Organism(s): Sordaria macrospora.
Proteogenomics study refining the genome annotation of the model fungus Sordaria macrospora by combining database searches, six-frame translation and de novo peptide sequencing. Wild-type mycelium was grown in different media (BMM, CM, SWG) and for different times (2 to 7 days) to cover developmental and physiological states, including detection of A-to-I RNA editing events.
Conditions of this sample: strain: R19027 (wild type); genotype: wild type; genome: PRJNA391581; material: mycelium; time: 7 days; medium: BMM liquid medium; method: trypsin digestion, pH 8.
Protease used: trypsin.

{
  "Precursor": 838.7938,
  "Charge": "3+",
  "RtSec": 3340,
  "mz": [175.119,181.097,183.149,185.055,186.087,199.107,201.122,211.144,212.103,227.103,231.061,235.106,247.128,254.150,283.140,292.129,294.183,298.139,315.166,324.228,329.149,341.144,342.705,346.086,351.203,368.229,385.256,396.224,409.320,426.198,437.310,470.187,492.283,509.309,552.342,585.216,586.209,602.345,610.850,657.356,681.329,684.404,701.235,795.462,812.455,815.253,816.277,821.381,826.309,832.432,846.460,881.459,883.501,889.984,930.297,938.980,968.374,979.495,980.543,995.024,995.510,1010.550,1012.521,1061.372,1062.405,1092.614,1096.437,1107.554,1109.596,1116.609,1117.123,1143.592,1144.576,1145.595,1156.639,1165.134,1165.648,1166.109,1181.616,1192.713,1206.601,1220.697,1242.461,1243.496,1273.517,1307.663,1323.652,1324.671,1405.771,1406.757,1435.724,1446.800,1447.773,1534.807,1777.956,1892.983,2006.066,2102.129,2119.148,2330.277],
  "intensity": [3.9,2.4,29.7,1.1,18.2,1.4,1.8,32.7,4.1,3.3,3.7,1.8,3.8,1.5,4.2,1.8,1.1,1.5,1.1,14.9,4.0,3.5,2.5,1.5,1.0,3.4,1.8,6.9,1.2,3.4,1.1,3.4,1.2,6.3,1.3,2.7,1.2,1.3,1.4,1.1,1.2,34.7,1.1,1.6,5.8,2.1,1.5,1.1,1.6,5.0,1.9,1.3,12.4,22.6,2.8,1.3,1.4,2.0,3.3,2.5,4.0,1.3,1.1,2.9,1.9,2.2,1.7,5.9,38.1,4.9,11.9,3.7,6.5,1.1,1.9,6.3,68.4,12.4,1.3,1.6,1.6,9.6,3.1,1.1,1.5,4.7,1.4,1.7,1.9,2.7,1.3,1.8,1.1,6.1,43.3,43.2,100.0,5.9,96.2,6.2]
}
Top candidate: GQPLILDSRPLSQPEAQPTTPIR, secure
Calculated mass: 2513.3602 Da
Error: -0.2 ppm
Backbone bonds with an ion: 14 of 22
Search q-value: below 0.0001
Protein's organism: Sordaria macrospora
Observed mass: 2513.360 Da
Order not shown by the fragments: G1-Q2, S8-R9, P10-Q13, P14-E15, P21-I22
Annotated peaks: 175.119 (y1), 181.097 (PT-H2O internal), 183.149 (PL-CO internal), 186.087 (b2), 199.107 (PT internal), 201.122 (LS internal), 211.144 (PL internal), 227.103 (PE internal), 283.140 (b3), 294.183 (y5²⁺), 298.139 (PEA internal), 324.228 (PLI internal), 342.705 (y6²⁺), 368.229 (y3-NH3), 385.256 (y3), 396.224 (b4), 426.198 (QPEA internal), 437.310 (PLIL internal), 492.283 (b5-NH3), 509.309 (b5), 552.342 (PLILD internal), 684.404 (y6), 812.455 (y7), 883.501 (y8), 980.543 (b9), 995.024 (y18-NH3²⁺), 995.510 (y9-NH3), 1109.596 (y10), 1156.639 (y21-NH3²⁺), 1307.663 (y12-NH3), 1405.771 (b13), 1777.956 (y16), 1892.983 (y17), 2006.066 (y18), 2102.129 (y19-NH3), 2119.148 (y19)